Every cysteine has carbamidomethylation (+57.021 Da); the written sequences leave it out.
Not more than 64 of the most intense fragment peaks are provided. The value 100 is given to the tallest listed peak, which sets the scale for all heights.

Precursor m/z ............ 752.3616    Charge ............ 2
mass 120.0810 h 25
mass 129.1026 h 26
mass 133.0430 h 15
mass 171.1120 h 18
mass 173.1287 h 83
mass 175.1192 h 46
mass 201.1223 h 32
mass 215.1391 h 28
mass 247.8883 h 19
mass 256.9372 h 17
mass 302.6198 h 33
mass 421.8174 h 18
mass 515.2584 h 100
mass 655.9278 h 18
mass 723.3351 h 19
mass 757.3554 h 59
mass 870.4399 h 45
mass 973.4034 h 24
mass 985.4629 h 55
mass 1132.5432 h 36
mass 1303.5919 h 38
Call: SLGNFDINQPQDR (0.99)
Mods: none
Theoretical neutral mass: 1502.7114 Da
Precursor mass error: -1.8 ppm
Share of listed intensity explained: 71%
Bonds covered: 7 of 12
From protein: fumarate hydratase (ASPBRDRAFT_129876, A0A1L9UEA4)
Location: 109-121
Measured neutral mass: 1502.709 Da
What each peak is:
120.08	immonium F
171.11	internal-LG
173.13	a2
175.12	y1
201.12	b2
515.26	y4
757.36	y6
870.44	y7
985.46	y8
1132.54	y9
1303.59	y11

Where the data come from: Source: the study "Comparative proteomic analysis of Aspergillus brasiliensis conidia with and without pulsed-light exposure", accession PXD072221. Sample source (organism): Aspergillus brasiliensis CBS 101740. Conditions of this sample: strain: CBS 101740; material: conidia; treatment: pulsed light; dose: 1.24 J/cm2. Protein cleavage by trypsin. The peptides were measured on Q Exactive HF.